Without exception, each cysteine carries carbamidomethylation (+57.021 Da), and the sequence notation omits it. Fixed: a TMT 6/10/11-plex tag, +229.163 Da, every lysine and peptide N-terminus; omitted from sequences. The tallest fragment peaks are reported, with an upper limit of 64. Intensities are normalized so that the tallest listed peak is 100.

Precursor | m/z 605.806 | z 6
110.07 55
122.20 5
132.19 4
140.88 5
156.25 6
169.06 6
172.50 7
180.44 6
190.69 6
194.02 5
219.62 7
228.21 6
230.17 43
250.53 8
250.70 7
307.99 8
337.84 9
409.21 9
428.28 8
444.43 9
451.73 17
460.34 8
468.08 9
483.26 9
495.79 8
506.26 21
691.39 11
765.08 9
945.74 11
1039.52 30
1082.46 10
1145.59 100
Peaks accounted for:
mz,ion
691.39,y4
451.73,b6^2+
1039.52,b7
110.07,imm. H
230.17,whole tag
Proposed peptide: RNEEGSHPSNQSQQTTAQEENKGEEK
Estimated confidence: 0.60
Runners-up: another sequence or form, probability 0.40

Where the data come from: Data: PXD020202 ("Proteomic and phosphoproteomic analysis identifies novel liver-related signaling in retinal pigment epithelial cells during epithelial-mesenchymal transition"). Taxonomy: Homo sapiens. Sample conditions: strain: hiPSC-derived retinal pigment epithelium (from IMR-90 fibroblast iPSCs); material: cells. Enzymatic digestion was performed using trypsin. The experiment used Q Exactive as its mass spectrometer. The software merged each recognised isotope cluster into one peak at charge 1.